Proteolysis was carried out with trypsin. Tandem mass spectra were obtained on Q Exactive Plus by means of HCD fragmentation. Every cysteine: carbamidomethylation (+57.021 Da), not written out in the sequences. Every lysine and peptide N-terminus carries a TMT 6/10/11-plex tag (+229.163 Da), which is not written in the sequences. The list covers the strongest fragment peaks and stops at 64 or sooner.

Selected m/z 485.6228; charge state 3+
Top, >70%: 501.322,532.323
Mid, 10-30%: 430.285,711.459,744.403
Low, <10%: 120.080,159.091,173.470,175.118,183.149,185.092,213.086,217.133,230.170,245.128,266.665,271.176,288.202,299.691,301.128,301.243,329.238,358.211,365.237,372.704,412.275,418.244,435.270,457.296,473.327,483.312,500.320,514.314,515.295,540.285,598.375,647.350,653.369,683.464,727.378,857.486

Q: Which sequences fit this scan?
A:
1. VTAPLPDPFLR (confidence 99%)

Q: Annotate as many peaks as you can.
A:
ion	m/z
Imm-F	120.080
y1	175.118
internal PD-28	185.092
internal PD	213.086
internal PF-28	217.133
tag ion	230.170
internal PF	245.128
y4^2+	266.665
y2-17	271.176
y2	288.202
a1	301.243
b1	329.238
internal PFL	358.211
y6^2+	372.704
b2-18	412.275
y3-17	418.244
b2	430.285
y3	435.270
a3	473.327
b3-18	483.312
b3	501.322
y4-18	514.314
y4-17	515.295
y4	532.323
b4	598.375
y5	647.350
a5	683.464
b5	711.459
y6-17	727.378
y6	744.403
y7	857.486